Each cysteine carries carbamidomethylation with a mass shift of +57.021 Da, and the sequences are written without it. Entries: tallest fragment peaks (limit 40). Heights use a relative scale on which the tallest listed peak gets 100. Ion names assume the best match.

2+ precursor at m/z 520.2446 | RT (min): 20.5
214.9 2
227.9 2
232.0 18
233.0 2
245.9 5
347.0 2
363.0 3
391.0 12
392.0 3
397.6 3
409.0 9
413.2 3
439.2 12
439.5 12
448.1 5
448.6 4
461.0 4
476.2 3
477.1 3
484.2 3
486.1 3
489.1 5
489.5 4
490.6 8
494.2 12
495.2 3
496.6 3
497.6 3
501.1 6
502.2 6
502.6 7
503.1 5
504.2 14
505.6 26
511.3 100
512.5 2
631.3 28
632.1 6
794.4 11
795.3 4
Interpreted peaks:
232.0: y2 +GR
347.0: y3 +D
461.0: y4 +N
631.3: y6 +IG
794.4: y7 +Y
397.6: y7++
245.9: b3 +SGT
409.0: b4 +Y
214.9: y2-NH3
501.1: y5-NH3
439.2: y8-H2O++
227.9: b3-H2O
391.0: b4-H2O
504.2: b5-H2O
494.2: a5
511.3: parent-H2O++
392.0: b4-H2O 13C
632.1: y6 13C
795.3: y7 13C
Leading candidate: SGTYIGNDGR - confident
Molecular formula: C42H66N14O17
Calculated monoisotopic mass: 1038.4730 Da
Error: +1.5 ppm
Matched intensity: 69%

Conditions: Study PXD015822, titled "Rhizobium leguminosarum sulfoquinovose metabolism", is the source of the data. Source species: Rhizobium cf. leguminosarum. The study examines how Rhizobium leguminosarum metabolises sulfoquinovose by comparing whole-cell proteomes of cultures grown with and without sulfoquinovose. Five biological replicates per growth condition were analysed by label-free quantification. Conditions of this sample: material: whole cell lysate; treatment: sulfoquinovose. Proteins were digested with trypsin. Run on LTQ Orbitrap Elite, fragmented with CID. Expect fragment mass errors of up to 0.5 m/z.